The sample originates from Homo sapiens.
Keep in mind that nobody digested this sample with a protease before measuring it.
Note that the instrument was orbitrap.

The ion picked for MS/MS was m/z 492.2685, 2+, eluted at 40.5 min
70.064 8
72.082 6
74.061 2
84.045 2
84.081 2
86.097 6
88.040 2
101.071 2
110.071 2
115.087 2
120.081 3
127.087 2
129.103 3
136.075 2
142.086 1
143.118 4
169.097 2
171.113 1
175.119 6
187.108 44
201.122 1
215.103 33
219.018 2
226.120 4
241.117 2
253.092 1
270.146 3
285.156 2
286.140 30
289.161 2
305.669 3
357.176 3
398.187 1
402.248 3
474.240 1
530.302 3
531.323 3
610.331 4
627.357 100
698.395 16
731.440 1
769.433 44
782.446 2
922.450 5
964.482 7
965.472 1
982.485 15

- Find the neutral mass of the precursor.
  982.522 Da; that is (m/z − 1.00728) times 2.

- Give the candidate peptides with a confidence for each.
  #1 DVAAPQINR | 0.99

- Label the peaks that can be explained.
  y1 +R = 175.119 | y2 +N = 289.161 | y3 +I = 402.248 | y4 +Q = 530.302 | y5 +P = 627.357 | y6 +A = 698.395 | y7 +A = 769.433 | b2 +DV = 215.103 | b3 +A = 286.140 | b4 +A = 357.176 | y5-NH3 = 610.331 | y5-NH3(2+) = 305.669 | a1 = 88.040 | a2 = 187.108 | int(VA-CO) = 143.118 | int(AP) = 169.097 | int(VA) = 171.113 | int(PQ) = 226.120 | P immonium = 70.064 | V immonium = 72.082 | Q-NH3 immonium = 84.045 | L/I immonium = 86.097 | Q immonium = 101.071

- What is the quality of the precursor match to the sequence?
  Compared with the calculated m/z (492.2671), the error amounts to +2.9 ppm.

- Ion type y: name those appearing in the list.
  y1, y2, y3, y4, y5, y6 and y7.